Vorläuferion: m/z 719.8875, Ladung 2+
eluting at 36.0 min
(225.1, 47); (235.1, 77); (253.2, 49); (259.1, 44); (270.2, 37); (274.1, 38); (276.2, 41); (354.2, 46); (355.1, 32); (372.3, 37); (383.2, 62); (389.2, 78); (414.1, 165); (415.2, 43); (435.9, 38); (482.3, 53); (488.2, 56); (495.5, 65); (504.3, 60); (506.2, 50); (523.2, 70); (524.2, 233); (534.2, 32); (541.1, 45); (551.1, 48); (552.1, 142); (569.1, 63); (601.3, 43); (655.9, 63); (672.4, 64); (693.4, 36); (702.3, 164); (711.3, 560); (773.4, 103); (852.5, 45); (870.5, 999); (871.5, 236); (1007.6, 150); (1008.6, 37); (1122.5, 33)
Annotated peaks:
276.2: y2
389.2: y3
488.2: y4
601.3: y5
672.4: y6
773.4: y7
870.5: y8
435.9: y8++
1007.6: y9
504.3: y9++
1122.5: y10
655.9: y12++
569.1: b5
259.1: y2-NH3
852.5: y8-H2O
414.1: b4-H2O
551.1: b5-H2O
552.1: b5-NH3
541.1: a5
711.3: prec-H2O++
871.5: y8 isotope
1008.6: y9 isotope
Best match: QSTDHPTALVLTR - near certain, 99%
Modifications: none | Theoretical neutral mass: 1437.7576 Da | Share of listed intensity explained: 73% | Backbone bonds with an ion: 10 of 12 | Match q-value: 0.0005 | From protein: Transketolase (tkt, P45694) | Location: 508-520 | Taxon: Bacillus subtilis | Measured neutral mass: 1437.760 Da | Order not shown by the fragments: S2-T3, T12-R13

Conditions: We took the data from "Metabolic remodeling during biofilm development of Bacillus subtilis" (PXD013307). The sample comes from Bacillus subtilis subsp. subtilis NCIB 3610 = ATCC 6051 = DSM 10. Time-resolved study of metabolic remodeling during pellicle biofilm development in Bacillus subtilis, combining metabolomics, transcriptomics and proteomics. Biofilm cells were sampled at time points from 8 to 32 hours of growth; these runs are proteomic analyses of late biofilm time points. The peptides result from digestion with trypsin. Peptides were fragmented with HCD. Fragments were measured at unit resolution, so match them within 0.5 m/z.